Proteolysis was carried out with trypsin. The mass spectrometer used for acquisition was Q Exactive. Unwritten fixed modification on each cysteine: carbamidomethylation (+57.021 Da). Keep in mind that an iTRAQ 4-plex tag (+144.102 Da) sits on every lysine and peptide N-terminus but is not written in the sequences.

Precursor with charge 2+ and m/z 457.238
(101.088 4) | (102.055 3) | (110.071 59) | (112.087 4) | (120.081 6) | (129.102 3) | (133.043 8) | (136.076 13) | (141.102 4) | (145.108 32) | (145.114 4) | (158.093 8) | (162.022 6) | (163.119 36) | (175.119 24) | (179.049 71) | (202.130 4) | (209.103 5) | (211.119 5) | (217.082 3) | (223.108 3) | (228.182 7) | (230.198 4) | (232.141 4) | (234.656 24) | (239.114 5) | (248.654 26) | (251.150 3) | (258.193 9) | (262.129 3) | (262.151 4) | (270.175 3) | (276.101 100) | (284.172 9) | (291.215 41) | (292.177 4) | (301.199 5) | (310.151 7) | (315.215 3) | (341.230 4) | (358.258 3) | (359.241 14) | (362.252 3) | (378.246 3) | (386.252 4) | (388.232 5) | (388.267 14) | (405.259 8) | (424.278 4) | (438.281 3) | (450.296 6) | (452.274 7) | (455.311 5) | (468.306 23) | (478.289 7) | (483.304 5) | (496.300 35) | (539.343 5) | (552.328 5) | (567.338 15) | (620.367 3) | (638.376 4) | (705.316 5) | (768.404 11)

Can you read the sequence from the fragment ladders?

The neutral mass of the precursor (m/z 457.238, 2+) is 912.461 Da.

b-ion ladder, read starting at the N-terminus, from a single proton (1.007):
b1 258.193: +257.186 = L/I with the terminal +144.10
b2 359.241: +101.048 = T
b3 496.300: +137.059 = H
b4 567.338: +71.038 = A
b5 638.376: +71.038 = A
From the last b ion to the whole peptide (MH+, less water): 257.08 = possibly C(+57.02) + P, or E + Q (order not shown)

What the steps support is LTHAA<257.08>; they leave the rest open. Read L as L or I.

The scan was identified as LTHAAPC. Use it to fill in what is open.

PC[+57.0215] weighs 257.083, for the gap of 257.08.
Peptide mass: 912.461 Da (calculated).

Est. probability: 0.98
Peak identities: imm H = 110.071 | imm C(cam) = 133.043 | cleaved tag = 145.108 | y1 = 179.049 | int(HA) = 209.103 | int(TH-CO) = 211.119 | a1 = 230.198 | int(TH) = 239.114 | b1 = 258.193 | y2 = 276.101 | b4(2+) = 284.172 | int(THA) = 310.151 | b2-H2O = 341.230 | b2 = 359.241 | a3 = 468.306 | b3-H2O = 478.289 | b3 = 496.300 | a4 = 539.343 | b4 = 567.338 | b5-H2O = 620.367 | b5 = 638.376